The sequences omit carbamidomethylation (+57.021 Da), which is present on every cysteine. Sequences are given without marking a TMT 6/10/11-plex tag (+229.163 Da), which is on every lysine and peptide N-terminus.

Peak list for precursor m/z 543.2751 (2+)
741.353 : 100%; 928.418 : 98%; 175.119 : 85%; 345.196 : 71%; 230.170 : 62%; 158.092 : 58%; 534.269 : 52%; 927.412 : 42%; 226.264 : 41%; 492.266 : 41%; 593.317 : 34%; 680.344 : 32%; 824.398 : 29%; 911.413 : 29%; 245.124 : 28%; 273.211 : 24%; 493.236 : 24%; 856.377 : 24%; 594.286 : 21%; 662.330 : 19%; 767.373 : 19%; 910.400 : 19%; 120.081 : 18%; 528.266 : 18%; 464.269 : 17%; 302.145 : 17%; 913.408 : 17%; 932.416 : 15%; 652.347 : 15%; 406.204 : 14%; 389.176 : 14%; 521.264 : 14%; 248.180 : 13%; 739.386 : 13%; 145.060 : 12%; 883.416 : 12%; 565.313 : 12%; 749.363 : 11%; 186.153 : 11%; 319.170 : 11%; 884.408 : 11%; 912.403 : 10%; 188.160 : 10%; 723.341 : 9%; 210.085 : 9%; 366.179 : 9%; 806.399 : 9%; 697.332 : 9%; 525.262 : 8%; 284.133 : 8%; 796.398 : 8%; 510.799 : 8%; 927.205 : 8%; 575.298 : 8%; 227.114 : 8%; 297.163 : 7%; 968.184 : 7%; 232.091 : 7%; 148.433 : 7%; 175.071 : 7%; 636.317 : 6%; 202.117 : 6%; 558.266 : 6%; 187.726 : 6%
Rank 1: DFTSSGSR
Estimated probability: 0.99
Monoisotopic mass: 1084.5352 Da | Precursor error: +0.4 ppm | Taxon: Homo sapiens | Precursor neutral mass: 1084.536 Da | Order not shown by the fragments: none
Explained peaks:
741.353 : 100% y7; 928.418 : 98% n/a; 175.119 : 85% y1; 345.196 : 71% b1; 230.170 : 62% tag ion; 158.092 : 58% y1-NH3; 534.269 : 52% prec-H2O^2; 927.412 : 42% n/a; 226.264 : 41% n/a; 492.266 : 41% b2; 593.317 : 34% b3; 680.344 : 32% b4; 824.398 : 29% b6; 911.413 : 29% n/a; 245.124 : 28% y2-NH3; 273.211 : 24% n/a; 493.236 : 24% y5; 856.377 : 24% n/a; 594.286 : 21% y6; 662.330 : 19% b4-H2O; 767.373 : 19% b5; 910.400 : 19% n/a; 120.081 : 18% F immonium; 528.266 : 18% n/a; 464.269 : 17% a2; 302.145 : 17% y3-NH3; 913.408 : 17% n/a; 932.416 : 15% n/a; 652.347 : 15% a4; 406.204 : 14% y4; 389.176 : 14% y4-NH3; 521.264 : 14% n/a; 248.180 : 13% n/a; 739.386 : 13% a5; 145.060 : 12% int. SG; 883.416 : 12% n/a; 565.313 : 12% a3; 749.363 : 11% b5-H2O; 186.153 : 11% n/a; 319.170 : 11% y3; 884.408 : 11% n/a; 912.403 : 10% n/a; 188.160 : 10% n/a; 723.341 : 9% y7-H2O; 210.085 : 9% n/a; 366.179 : 9% n/a; 806.399 : 9% n/a; 697.332 : 9% n/a; 525.262 : 8% n/a; 284.133 : 8% n/a; 796.398 : 8% a6; 510.799 : 8% n/a; 927.205 : 8% n/a; 575.298 : 8% b3-H2O; 227.114 : 8% n/a; 297.163 : 7% n/a; 968.184 : 7% n/a; 232.091 : 7% int. SSG; 148.433 : 7% n/a; 175.071 : 7% int. SS; 636.317 : 6% n/a; 202.117 : 6% n/a; 558.266 : 6% n/a; 187.726 : 6% n/a

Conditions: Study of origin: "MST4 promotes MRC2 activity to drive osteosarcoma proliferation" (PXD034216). The sample is from Homo sapiens. The sample: strain: SaOS-2; material: osteosarcoma cells; tmt mix: MST4 overexpression and empty vector control, three replicates each. Digestion of the proteins employed trypsin. The instrument in this experiment was Orbitrap Fusion; ions were fragmented by HCD.